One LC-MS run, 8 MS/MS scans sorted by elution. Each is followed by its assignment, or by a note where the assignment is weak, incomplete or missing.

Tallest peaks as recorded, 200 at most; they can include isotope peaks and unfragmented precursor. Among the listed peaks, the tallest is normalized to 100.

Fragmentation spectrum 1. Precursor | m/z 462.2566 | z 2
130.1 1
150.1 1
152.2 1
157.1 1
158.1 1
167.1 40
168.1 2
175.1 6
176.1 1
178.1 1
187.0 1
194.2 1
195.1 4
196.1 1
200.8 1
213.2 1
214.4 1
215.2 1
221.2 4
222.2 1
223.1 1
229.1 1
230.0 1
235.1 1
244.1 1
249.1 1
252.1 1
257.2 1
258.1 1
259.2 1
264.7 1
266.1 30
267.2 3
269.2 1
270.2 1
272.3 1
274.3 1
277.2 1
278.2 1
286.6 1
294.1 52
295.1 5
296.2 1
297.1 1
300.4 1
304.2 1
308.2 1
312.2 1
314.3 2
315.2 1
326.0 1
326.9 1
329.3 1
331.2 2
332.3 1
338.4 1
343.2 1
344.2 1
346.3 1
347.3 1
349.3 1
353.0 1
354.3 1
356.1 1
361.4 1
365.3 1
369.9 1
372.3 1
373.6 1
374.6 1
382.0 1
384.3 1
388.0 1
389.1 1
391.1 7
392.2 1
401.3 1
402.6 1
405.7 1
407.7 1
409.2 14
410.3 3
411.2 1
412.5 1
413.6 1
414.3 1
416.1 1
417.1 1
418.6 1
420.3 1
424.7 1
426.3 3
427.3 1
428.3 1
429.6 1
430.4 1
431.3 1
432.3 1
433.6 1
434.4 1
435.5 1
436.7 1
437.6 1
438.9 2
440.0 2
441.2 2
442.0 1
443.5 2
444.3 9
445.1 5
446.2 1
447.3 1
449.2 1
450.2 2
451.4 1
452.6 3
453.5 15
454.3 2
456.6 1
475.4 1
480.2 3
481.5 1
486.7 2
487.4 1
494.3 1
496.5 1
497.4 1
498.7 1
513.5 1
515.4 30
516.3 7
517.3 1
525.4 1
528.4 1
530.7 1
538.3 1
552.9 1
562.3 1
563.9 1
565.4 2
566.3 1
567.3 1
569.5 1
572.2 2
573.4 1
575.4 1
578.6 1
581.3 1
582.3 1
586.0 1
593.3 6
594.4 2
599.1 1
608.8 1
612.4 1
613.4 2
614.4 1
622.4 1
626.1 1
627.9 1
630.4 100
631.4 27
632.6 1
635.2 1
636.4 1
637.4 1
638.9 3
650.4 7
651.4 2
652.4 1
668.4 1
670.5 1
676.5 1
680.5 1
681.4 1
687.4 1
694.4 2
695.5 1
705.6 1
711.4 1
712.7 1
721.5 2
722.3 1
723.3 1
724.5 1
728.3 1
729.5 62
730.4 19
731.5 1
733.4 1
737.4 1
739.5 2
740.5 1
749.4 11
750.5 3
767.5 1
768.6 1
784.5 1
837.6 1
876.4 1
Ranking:
- H[Carbamidomethyl]VDALGVR | more likely than not
- [Carbamidomethyl]-HVDALGVR | less likely
What each peak is (best match): 175.1 [y1]; 331.2 [y3]; 444.3 [y4]; 515.4 [y5]; 630.4 [y6]; 729.5 [y7]; 294.1 [b2]; 409.2 [b3]; 480.2 [b4]; 593.3 [b5]; 650.4 [b6]; 749.4 [b7]; 314.3 [y3-NH3]; 426.3 [y4-H2O]; 613.4 [y6-NH3]; 391.1 [b3-H2O]; 167.1 [a1]; 266.1 [a2]; 721.5 [a7]; 453.5 [precursor-H2O++]; 392.2 [b3-H2O isotope]; 410.3 [b3 isotope]; 516.3 [y5 isotope]; 594.4 [b5 isotope]; 614.4 [y6-NH3 isotope]; 631.4 [y6 isotope]; 651.4 [b6 isotope]; 730.4 [y7 isotope]; 750.5 [b7 isotope]

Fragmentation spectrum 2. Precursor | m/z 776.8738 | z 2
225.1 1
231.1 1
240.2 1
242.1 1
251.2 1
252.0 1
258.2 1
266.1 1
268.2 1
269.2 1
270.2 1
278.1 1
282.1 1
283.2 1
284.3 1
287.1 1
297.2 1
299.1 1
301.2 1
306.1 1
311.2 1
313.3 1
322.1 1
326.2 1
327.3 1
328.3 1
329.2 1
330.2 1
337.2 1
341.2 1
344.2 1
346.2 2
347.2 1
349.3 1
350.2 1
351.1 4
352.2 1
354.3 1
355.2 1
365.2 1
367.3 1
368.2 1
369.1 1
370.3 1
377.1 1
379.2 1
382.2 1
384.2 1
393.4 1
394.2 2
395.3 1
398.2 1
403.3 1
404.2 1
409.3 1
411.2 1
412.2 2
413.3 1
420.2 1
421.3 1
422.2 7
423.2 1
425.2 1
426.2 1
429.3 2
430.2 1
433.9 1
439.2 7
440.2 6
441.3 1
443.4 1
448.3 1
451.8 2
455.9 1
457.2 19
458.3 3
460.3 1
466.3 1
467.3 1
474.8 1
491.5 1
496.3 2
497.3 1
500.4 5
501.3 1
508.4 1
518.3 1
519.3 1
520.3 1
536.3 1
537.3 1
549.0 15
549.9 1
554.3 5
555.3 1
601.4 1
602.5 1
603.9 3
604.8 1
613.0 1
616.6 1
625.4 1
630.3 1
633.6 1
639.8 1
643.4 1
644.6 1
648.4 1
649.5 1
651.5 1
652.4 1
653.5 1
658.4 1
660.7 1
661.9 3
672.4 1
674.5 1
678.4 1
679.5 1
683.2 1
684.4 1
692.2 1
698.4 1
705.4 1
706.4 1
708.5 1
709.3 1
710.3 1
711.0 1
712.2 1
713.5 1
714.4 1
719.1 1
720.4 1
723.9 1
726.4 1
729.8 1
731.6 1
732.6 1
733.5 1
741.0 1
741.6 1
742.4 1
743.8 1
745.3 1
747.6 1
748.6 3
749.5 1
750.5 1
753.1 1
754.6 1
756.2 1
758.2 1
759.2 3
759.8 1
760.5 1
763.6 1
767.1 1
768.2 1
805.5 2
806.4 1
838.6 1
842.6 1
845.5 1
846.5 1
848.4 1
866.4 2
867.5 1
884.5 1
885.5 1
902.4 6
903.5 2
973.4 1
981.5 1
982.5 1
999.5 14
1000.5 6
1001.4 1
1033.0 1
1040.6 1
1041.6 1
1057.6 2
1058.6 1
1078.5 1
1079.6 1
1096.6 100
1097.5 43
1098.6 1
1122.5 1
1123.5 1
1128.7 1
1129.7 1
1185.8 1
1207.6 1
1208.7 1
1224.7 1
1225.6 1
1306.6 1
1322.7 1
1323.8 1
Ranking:
- LGSAQPPPPPDAGHPD | highly likely
Elemental formula: C68H101N19O23
What each peak is: 496.3 [y5]; 805.5 [y8]; 902.4 [y9]; 999.5 [y10]; 500.4 [y10++]; 1096.6 [y11]; 549.0 [y11++]; 457.2 [b5]; 554.3 [b6]; 748.6 [b8]; 1057.6 [b11]; 661.9 [b14++]; 351.1 [y3-NH3]; 603.9 [y12-H2O++]; 439.2 [b5-H2O]; 352.2 [y3-NH3 isotope]; 458.3 [b5 isotope]; 497.3 [y5 isotope]; 555.3 [b6 isotope]; 749.5 [b8 isotope]; 806.4 [y8 isotope]; 903.5 [y9 isotope]; 1000.5 [y10 isotope]; 1058.6 [b11 isotope]; 1097.5 [y11 isotope]

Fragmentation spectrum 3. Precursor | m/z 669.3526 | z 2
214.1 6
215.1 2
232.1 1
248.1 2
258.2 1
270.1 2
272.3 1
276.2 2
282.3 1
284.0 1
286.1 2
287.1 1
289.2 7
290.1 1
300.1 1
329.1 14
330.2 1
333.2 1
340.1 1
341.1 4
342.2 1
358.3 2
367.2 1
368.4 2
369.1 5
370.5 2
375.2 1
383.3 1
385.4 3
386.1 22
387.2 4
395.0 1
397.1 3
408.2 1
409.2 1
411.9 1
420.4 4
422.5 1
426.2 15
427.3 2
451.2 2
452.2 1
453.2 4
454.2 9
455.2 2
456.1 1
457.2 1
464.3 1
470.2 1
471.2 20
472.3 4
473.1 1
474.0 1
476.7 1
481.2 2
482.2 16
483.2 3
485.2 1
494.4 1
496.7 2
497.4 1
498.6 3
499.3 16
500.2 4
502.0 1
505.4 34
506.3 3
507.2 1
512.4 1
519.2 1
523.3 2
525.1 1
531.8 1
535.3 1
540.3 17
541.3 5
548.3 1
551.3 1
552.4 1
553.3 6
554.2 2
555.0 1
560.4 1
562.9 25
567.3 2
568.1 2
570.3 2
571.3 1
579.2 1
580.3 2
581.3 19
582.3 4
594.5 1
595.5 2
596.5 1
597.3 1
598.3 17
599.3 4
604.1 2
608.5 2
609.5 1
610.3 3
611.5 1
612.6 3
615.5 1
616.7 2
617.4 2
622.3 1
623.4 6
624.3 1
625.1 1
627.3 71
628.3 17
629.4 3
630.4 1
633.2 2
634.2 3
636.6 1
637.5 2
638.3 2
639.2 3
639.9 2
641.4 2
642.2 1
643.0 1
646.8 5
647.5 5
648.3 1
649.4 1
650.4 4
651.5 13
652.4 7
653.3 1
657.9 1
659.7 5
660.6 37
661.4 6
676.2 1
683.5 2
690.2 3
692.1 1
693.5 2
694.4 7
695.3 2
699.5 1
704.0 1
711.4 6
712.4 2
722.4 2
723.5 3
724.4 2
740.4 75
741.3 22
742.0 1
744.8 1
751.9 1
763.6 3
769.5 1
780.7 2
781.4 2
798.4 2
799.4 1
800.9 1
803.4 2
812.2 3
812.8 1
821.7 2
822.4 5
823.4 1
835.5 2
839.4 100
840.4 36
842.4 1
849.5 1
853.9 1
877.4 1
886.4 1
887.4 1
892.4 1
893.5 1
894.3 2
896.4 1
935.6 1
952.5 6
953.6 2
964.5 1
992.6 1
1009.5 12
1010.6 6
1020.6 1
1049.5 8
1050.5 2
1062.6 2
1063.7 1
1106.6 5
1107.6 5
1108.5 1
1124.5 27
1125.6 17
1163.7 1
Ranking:
- [Carbamidomethyl]-GVDGIVLSNHGGR | more likely than not
What each peak is: 289.2 [y3]; 426.2 [y4]; 540.3 [y5]; 627.3 [y6]; 740.4 [y7]; 839.4 [y8]; 952.5 [y9]; 1009.5 [y10]; 505.4 [y10++]; 1124.5 [y11]; 562.9 [y11++]; 329.1 [b3]; 386.1 [b4]; 499.3 [b5]; 598.3 [b6]; 711.4 [b7]; 798.4 [b8]; 1049.5 [b10]; 610.3 [y6-NH3]; 822.4 [y8-NH3]; 1107.6 [y11-NH3]; 481.2 [b5-H2O]; 482.2 [b5-NH3]; 580.3 [b6-H2O]; 581.3 [b6-NH3]; 471.2 [a5]; 570.3 [a6]; 660.6 [precursor-H2O++]; 387.2 [b4 isotope]; 427.3 [y4 isotope]; 483.2 [b5-NH3 isotope]; 500.2 [b5 isotope]; 541.3 [y5 isotope]; 582.3 [b6-NH3 isotope]; 599.3 [b6 isotope]; 611.5 [y6-NH3 isotope]; 628.3 [y6 isotope]; 712.4 [b7 isotope]; 741.3 [y7 isotope]; 799.4 [b8 isotope]; 823.4 [y8-NH3 isotope]; 840.4 [y8 isotope]; 953.6 [y9 isotope]; 1010.6 [y10 isotope]; 1050.5 [b10 isotope]; 1108.5 [y11-NH3 isotope]; 1125.6 [y11 isotope]

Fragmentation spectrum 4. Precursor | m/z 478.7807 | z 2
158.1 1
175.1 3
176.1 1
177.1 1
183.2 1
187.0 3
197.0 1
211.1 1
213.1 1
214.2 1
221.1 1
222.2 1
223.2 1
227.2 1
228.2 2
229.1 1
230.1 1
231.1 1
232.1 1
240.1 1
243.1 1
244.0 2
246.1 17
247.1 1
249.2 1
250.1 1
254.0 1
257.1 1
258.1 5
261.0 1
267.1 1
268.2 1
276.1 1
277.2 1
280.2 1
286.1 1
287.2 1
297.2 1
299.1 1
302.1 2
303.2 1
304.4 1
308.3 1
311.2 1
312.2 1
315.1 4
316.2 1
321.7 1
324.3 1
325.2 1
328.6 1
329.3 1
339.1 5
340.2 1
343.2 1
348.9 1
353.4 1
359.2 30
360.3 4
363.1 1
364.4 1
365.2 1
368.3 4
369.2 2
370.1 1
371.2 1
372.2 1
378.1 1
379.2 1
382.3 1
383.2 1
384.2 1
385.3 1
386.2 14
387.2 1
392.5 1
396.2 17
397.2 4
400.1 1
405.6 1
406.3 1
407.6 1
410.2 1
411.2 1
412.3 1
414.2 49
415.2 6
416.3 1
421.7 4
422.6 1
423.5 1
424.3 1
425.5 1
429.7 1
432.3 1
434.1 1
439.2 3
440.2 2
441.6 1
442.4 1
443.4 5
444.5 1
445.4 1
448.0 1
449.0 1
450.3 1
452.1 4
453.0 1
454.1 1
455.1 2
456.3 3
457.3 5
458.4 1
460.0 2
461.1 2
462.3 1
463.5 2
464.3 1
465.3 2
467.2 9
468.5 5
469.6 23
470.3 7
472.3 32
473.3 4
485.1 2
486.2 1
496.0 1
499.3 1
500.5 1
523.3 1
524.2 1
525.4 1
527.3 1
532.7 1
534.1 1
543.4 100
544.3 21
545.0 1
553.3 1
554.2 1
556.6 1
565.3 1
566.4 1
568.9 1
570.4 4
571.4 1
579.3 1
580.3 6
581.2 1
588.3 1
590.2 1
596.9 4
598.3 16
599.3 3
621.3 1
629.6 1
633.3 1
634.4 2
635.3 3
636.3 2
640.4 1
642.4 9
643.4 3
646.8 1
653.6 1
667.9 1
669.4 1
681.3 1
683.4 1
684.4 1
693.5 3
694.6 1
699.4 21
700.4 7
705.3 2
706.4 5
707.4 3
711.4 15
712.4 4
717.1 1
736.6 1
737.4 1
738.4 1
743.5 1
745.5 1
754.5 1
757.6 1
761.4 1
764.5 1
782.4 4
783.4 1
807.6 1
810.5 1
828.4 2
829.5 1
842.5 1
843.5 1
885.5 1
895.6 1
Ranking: unidentified

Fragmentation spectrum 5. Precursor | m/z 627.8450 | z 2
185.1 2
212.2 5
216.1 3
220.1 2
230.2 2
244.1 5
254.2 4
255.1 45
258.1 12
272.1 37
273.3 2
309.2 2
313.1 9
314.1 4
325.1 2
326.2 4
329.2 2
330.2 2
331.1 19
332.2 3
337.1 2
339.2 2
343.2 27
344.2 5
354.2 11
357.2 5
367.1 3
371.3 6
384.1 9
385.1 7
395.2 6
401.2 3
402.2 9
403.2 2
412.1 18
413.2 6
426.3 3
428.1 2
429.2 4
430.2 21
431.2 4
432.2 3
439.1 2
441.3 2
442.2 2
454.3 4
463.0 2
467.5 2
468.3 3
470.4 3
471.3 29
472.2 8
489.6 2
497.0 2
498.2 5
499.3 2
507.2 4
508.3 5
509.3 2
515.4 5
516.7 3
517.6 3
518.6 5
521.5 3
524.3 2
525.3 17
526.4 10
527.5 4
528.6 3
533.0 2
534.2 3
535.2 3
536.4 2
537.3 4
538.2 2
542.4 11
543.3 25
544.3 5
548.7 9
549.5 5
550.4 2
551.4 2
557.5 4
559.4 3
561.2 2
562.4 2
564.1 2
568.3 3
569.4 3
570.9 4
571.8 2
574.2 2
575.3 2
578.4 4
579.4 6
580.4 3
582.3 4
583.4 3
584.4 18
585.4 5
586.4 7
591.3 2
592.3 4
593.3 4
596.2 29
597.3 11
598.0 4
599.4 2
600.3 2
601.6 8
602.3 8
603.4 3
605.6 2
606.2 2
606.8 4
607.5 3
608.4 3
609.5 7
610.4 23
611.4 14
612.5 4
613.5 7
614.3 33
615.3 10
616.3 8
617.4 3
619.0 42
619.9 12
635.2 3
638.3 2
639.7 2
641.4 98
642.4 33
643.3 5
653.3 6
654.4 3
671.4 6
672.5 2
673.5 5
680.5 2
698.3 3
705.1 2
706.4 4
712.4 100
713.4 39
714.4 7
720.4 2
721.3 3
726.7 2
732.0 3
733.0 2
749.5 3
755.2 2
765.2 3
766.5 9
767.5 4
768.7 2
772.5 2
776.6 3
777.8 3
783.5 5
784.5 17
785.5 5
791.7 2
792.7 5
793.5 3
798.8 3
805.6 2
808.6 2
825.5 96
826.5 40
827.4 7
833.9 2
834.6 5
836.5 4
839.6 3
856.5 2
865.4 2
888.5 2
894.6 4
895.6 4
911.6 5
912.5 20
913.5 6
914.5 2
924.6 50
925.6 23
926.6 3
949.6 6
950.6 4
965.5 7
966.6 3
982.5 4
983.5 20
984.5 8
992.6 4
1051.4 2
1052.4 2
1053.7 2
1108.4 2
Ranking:
- SNQ[Deamidated]VLAGLQAPR | about even
- SN[Deamidated]QVLAGLQAPR | about even
What each peak is (best match): 272.1 [y2]; 343.2 [y3]; 471.3 [y4]; 584.4 [y5]; 641.4 [y6]; 712.4 [y7]; 825.5 [y8]; 924.6 [y9]; 331.1 [b3]; 430.2 [b4]; 543.3 [b5]; 614.3 [b6]; 671.4 [b7]; 784.5 [b8]; 912.5 [b9]; 983.5 [b10]; 255.1 [y2-NH3]; 313.1 [b3-H2O]; 412.1 [b4-H2O]; 525.3 [b5-H2O]; 596.2 [b6-H2O]; 766.5 [b8-H2O]; 965.5 [b10-H2O]; 402.2 [a4]; 619.0 [precursor-H2O++]; 431.2 [b4 isotope]; 472.2 [y4 isotope]; 544.3 [b5 isotope]; 585.4 [y5 isotope]; 615.3 [b6 isotope]; 642.4 [y6 isotope]; 672.5 [b7 isotope]; 713.4 [y7 isotope]; 785.5 [b8 isotope]; 826.5 [y8 isotope]; 913.5 [b9 isotope]; 925.6 [y9 isotope]; 984.5 [b10 isotope]

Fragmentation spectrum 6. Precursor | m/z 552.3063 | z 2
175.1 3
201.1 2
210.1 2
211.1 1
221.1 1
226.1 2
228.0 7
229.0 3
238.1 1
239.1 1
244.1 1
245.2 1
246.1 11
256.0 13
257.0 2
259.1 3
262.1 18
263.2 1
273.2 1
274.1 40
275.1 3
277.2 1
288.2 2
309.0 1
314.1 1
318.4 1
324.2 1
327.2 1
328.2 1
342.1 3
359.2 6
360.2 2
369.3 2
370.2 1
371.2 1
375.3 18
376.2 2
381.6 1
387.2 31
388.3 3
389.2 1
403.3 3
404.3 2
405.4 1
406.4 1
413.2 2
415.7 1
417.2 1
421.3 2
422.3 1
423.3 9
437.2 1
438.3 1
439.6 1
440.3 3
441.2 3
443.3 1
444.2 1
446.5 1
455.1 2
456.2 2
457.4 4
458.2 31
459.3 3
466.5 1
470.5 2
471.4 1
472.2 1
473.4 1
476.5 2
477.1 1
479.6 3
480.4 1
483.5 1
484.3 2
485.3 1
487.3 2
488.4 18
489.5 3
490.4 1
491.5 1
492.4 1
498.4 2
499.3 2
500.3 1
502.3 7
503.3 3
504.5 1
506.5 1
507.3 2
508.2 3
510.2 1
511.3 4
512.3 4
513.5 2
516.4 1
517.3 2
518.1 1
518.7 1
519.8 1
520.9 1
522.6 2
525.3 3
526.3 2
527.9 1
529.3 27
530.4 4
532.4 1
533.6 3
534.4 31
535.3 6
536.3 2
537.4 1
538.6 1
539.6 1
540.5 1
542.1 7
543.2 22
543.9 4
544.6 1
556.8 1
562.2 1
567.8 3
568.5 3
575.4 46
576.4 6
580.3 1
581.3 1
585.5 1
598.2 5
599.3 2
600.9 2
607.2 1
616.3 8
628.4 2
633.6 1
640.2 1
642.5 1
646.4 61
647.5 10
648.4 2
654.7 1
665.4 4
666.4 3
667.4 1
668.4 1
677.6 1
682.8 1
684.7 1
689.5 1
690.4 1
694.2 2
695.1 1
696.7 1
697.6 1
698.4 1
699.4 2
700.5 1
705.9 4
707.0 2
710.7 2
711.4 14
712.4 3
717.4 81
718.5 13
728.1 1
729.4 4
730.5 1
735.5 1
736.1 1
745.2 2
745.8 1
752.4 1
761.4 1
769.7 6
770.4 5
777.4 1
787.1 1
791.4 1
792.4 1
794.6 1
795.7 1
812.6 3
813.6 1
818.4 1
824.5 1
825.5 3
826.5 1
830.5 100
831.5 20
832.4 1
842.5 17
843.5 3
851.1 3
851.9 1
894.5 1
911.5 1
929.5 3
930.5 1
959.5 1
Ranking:
- [Carbamidomethyl]-SELAASLLSR | about even
- SE[Carbamidomethyl]LAASLLSR | less likely
What each peak is (best match): 175.1 [y1]; 262.1 [y2]; 375.3 [y3]; 488.4 [y4]; 575.4 [y5]; 646.4 [y6]; 717.4 [y7]; 830.5 [y8]; 274.1 [b2]; 387.2 [b3]; 458.2 [b4]; 529.3 [b5]; 616.3 [b6]; 729.4 [b7]; 842.5 [b8]; 929.5 [b9]; 628.4 [y6-H2O]; 699.4 [y7-H2O]; 812.6 [y8-H2O]; 256.0 [b2-H2O]; 440.3 [b4-H2O]; 511.3 [b5-H2O]; 598.2 [b6-H2O]; 711.4 [b7-H2O]; 246.1 [a2]; 359.2 [a3]; 543.2 [precursor-H2O++]; 376.2 [y3 isotope]; 388.3 [b3 isotope]; 459.3 [b4 isotope]; 489.5 [y4 isotope]; 530.4 [b5 isotope]; 576.4 [y5 isotope]; 599.3 [b6-H2O isotope]; 647.5 [y6 isotope]; 700.5 [y7-H2O isotope]; 712.4 [b7-H2O isotope]; 718.5 [y7 isotope]; 730.5 [b7 isotope]; 813.6 [y8-H2O isotope]; 831.5 [y8 isotope]; 843.5 [b8 isotope]; 930.5 [b9 isotope]

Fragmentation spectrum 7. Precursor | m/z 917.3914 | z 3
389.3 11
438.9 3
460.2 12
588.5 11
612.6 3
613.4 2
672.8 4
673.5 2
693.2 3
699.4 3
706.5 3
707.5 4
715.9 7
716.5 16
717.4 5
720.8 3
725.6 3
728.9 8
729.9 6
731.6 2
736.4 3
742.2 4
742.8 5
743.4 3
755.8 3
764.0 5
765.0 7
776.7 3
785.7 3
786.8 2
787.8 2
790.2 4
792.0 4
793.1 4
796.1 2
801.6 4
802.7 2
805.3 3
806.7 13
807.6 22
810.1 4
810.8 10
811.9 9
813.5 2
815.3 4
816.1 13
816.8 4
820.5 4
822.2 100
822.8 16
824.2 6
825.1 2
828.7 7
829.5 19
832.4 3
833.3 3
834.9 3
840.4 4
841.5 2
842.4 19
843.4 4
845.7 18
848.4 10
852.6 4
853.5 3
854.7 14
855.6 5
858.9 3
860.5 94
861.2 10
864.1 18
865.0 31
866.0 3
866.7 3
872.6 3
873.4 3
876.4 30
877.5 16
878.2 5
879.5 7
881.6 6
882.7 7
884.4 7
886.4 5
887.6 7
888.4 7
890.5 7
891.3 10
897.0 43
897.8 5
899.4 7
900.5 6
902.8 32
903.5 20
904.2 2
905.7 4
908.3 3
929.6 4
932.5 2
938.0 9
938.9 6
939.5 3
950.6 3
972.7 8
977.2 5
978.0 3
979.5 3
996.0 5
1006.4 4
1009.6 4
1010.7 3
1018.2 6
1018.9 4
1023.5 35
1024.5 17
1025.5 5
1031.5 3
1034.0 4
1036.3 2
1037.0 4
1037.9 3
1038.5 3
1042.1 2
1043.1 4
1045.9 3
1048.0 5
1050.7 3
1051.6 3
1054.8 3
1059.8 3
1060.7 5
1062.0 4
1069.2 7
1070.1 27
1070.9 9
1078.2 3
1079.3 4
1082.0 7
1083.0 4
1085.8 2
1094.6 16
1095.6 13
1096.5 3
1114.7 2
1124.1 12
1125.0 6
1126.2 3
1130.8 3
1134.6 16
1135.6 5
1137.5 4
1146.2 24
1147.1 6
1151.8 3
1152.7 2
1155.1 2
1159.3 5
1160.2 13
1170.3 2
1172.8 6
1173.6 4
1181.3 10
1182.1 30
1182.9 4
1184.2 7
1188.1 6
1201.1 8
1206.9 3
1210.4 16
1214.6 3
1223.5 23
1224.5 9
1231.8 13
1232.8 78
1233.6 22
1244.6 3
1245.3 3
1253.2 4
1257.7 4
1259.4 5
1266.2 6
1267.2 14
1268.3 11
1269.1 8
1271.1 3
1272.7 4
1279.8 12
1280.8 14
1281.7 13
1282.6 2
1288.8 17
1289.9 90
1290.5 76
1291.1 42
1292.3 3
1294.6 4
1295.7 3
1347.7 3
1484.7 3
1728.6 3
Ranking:
- TADPVEGEQAYELAEAFC[Carbamidomethyl]QQATLR with an iron(III) ion in place of three protons (+52.911 Da); the site is not settled | about even
What each peak is: 389.3 [y3]; 460.2 [y4]; 588.5 [y5]; 716.5 [y6]; 876.4 [y7]; 1023.5 [y8]; 1094.6 [y9]; 1223.5 [y10]; 1294.6 [y11]; 1289.9 [y22++]; 728.9 [b13++]; 938.0 [b17++]; 1146.2 [b20++]; 1181.3 [b21++]; 1288.8 [b23++]; 903.5 [y15-H2O++]; 1279.8 [b23-H2O++]; 1231.8 [y21++ or b22++]; 717.4 [y6 isotope]; 877.5 [y7 isotope]; 1024.5 [y8 isotope]; 1095.6 [y9 isotope]; 1224.5 [y10 isotope]; 1295.7 [y11 isotope]

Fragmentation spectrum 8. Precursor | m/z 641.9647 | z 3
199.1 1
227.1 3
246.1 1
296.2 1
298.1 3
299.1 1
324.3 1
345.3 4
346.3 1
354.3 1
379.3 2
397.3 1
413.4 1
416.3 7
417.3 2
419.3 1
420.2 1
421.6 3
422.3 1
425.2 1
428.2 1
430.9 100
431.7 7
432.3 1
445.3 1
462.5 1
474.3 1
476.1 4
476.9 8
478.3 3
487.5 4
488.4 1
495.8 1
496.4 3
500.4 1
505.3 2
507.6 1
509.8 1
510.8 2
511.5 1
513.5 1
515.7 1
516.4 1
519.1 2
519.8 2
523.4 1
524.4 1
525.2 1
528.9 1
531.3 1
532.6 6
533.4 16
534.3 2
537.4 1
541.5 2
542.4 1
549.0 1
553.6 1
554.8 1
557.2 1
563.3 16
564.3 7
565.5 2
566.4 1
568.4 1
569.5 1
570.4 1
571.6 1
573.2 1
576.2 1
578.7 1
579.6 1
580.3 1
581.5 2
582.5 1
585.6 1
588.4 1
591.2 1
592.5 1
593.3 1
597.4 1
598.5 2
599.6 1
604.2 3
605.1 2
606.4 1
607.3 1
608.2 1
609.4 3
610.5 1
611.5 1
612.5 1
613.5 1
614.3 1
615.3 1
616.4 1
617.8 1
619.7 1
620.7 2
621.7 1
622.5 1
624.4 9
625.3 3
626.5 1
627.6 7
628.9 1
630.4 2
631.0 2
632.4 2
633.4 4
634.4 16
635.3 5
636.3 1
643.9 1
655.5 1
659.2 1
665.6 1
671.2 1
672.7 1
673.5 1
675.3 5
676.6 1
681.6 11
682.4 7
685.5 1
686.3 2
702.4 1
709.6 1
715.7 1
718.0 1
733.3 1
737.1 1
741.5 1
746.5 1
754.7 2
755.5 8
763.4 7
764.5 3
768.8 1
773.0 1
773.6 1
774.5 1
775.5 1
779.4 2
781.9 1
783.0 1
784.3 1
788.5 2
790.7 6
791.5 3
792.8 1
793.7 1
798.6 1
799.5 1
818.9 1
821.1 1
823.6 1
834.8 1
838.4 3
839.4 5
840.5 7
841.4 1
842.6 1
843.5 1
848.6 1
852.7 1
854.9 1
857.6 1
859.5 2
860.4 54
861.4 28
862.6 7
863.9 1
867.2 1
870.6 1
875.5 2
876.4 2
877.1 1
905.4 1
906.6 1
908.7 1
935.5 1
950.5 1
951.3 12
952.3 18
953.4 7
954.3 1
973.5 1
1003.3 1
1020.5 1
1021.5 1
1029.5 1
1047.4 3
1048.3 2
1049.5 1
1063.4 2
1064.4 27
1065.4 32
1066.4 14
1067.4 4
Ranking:
- NPETLDDLLPEAFAVAR + an iron(III) ion in place of three protons (+52.911 Da) (site open) | highly likely
What each peak is: 345.3 [y3]; 416.3 [y4]; 563.3 [y5]; 634.4 [y6]; 763.4 [y7]; 860.4 [y8]; 430.9 [y8++]; 487.5 [y9++]; 838.4 [b7]; 951.3 [b8]; 1064.4 [b9]; 681.6 [b12++]; 1047.4 [b9-NH3]; 417.3 [y4 isotope]; 564.3 [y5 isotope]; 635.3 [y6 isotope]; 764.5 [y7 isotope]; 861.4 [y8 isotope]; 1048.3 [b9-NH3 isotope]

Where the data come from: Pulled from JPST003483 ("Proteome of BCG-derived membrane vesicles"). Taxonomy: Mycobacterium tuberculosis variant bovis BCG. Sample details: strain: BCG; material: membrane vesicles; extract: SDS-PAGE in-gel tryptic digest. Proteins were proteolysed with trypsin. MS used: LTQ Orbitrap Velos Pro. Low-resolution MS/MS; allow 0.5 m/z on fragment masses.